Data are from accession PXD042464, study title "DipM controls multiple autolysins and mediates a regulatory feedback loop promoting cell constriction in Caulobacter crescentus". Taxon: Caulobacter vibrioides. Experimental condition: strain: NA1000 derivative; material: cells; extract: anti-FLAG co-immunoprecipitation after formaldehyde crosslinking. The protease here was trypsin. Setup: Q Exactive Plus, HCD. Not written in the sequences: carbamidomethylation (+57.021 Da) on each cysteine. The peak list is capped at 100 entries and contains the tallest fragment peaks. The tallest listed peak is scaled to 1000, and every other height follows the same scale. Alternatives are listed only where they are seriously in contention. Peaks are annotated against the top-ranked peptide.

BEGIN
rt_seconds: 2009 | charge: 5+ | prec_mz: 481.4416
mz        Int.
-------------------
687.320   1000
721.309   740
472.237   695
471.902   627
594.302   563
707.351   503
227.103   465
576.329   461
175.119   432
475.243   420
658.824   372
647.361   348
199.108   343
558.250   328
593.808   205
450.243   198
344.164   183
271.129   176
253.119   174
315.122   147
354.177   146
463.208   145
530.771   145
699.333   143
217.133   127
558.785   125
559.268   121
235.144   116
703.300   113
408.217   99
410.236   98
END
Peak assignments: 175.119 -> y1 +R, 475.243 -> y3 +HY, 687.320 -> y5 +PD, 344.164 -> y5++, 408.217 -> y6++ +K, 558.785 -> y9++ +GPF, 594.302 -> y10++ +A, 658.824 -> y11++ +E, 707.351 -> y12++ +P, 471.902 -> y12+++, 558.250 -> b5, 721.309 -> b6 +Y, 227.103 -> b2-NH3, 354.177 -> b3-H2O, 703.300 -> b6-H2O, 472.237 -> y12+++ 13C
Putative peptide: KDQADYIGVPEAGPFKPDHYR, high, 99%
PTMs: none
Calculated monoisotopic mass: 2402.1655 Da
Precursor mass error: +2.5 ppm
Matched intensity: 70%
Cleavages seen: 10 of 20
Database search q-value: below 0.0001
Taxon: Caulobacter vibrioides